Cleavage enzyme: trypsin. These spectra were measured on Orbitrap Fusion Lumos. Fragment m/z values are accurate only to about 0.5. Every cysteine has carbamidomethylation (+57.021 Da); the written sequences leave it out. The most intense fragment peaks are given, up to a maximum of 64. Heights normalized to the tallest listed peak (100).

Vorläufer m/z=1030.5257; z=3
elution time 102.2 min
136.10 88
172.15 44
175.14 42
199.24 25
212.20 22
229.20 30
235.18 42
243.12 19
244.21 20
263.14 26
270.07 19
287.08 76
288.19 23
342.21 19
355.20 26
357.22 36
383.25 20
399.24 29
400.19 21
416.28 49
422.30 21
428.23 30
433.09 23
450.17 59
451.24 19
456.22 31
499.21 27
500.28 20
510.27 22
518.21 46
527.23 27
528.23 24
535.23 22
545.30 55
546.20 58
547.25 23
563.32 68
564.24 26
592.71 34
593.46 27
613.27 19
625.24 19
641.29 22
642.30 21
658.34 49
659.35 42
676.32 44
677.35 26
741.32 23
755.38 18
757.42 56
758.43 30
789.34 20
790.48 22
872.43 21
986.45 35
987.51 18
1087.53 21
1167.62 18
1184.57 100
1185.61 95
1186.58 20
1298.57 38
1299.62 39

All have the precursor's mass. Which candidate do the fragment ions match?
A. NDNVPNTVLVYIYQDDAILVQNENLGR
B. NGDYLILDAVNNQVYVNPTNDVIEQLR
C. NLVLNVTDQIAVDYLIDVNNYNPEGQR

The answer is B, NGDYLILDAVNNQVYVNPTNDVIEQLR. Match counts for b and y ions: 2 for A, 18 for B and 2 for C.

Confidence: 99%
Peak assignments: {"136.10": "Imm-Y", "172.15": "b2", "175.14": "y1", "270.07": "b3-NH3", "287.08": "b3", "288.19": "y2", "399.24": "y3-NH3", "416.28": "y3", "433.09": "b4-NH3", "450.17": "b4", "451.24": "b4 13C", "527.23": "y4-H2O", "535.23": "a5", "545.30": "y4", "546.20": "b5-NH3", "547.25": "b5-NH3 13C", "563.32": "b5", "564.24": "b5 13C", "592.71": "y10^2", "658.34": "y5", "676.32": "b6", "677.35": "b6 13C", "757.42": "y6", "758.43": "y6 13C", "789.34": "b7", "872.43": "y7", "986.45": "y8", "987.51": "y8 13C", "1087.53": "y9", "1184.57": "y10", "1185.61": "y10 13C", "1298.57": "y11"}